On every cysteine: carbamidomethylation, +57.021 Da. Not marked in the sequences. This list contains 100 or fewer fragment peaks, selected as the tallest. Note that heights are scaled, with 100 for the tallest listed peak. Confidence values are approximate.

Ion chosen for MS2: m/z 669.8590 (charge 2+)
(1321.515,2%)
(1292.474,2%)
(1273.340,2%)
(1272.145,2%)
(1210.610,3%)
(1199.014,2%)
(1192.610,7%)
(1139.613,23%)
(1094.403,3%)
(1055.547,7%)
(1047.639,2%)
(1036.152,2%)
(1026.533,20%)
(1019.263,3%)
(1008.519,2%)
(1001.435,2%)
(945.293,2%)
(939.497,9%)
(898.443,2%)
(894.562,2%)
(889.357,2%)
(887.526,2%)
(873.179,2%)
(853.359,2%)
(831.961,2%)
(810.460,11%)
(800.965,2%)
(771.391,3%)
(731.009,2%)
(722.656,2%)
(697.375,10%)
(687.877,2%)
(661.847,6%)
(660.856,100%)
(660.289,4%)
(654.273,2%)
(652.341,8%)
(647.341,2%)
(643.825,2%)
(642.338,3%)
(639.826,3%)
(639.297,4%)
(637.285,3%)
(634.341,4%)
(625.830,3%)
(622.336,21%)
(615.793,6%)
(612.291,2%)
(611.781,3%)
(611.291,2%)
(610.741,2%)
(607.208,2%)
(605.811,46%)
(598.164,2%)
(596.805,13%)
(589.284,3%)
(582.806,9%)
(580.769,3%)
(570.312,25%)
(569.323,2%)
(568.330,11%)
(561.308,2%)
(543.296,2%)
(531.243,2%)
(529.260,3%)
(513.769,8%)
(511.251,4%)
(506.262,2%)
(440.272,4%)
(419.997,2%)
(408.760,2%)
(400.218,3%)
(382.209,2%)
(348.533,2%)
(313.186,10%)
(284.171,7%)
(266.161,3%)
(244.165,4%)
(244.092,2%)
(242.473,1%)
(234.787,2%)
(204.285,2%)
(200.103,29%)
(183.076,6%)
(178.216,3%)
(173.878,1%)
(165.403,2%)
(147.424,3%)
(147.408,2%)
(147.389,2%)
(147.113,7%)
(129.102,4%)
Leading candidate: AQLSEIEQRHK
ID confidence: secure
Also possible: n/a
Monoisotopic mass: 1337.7052 Da
Precursor mass error: -1.3 ppm
Share of listed intensity explained: 61%
Neutral mass: 1337.703 Da
Stretches of unproven order: none
Ions assigned: y1-H2O = 129.102, y1 = 147.113, b2-NH3 = 183.076, b2 = 200.103, y2-H2O = 266.161, y2 = 284.171, b3 = 313.186, b4-H2O = 382.209, b4 = 400.218, y3 = 440.272, b5-H2O = 511.251, y8 2+ = 513.769, b5 = 529.260, y9-H2O 2+ = 561.308, y4 = 568.330, y9 2+ = 570.312, b10 2+ = 596.805, y10-NH3 2+ = 625.830, y10 2+ = 634.341, b6 = 642.338, prec-H2O 2+ = 660.856, y5 = 697.375, b7 = 771.391, y6 = 810.460, y7 = 939.497, y8-H2O = 1008.519, y8 = 1026.533, b9 = 1055.547, y9 = 1139.613, b10 = 1192.610

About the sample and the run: Sample details: run type: standard. Fragmentation = HCD. No biological sample was used; the peptides were synthesised.